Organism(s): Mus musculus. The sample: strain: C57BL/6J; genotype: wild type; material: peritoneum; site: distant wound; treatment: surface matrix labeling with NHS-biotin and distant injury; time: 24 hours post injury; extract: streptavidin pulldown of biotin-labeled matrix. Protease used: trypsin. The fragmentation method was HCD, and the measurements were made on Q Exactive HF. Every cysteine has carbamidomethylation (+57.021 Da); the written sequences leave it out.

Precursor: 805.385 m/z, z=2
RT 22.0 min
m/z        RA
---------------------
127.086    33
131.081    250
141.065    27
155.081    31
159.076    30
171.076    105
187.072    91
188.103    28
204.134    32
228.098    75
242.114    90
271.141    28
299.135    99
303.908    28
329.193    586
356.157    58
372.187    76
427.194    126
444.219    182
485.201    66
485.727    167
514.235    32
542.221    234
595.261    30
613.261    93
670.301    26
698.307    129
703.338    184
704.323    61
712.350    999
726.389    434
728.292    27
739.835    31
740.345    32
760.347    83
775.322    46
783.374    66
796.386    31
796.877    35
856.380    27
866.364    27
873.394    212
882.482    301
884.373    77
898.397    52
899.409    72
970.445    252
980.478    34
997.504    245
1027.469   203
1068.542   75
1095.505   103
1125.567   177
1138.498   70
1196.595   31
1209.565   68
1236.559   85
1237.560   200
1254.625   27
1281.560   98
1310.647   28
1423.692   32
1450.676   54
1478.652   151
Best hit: GEP[Oxidation]GGAGADGVPGKDGPR, probable, 90%
Modifications: oxidation on P3 | Share of listed intensity explained: 62% | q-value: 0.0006 | Precursor neutral mass: 1608.755 Da
Peak labels: int(PG-CO) = 127.086, int(PG) = 155.081, a2 = 159.076, int(P[Oxidation]G) = 171.076, b2 = 187.072, int(P[Oxidation]GG) = 228.098, int(P[Oxidation]GGA) = 299.135, y3 = 329.193, int(P[Oxidation]GGAG) = 356.157, y4-NH3 = 427.194, y4 = 444.219, b6 = 485.201, b7 = 542.221, b8 = 613.261, y16-H2O(2+) = 703.338, y16(2+) = 712.350, y7 = 726.389, b9 = 728.292, precursor-H2O(2+) = 796.386, precursor-NH3(2+) = 796.877, a11 = 856.380, b11-H2O = 866.364, y9 = 882.482, b11 = 884.373, y10-NH3 = 980.478, y10 = 997.504, y11 = 1068.542, y12 = 1125.567, y13 = 1196.595, b15 = 1281.560, y15 = 1310.647, y16 = 1423.692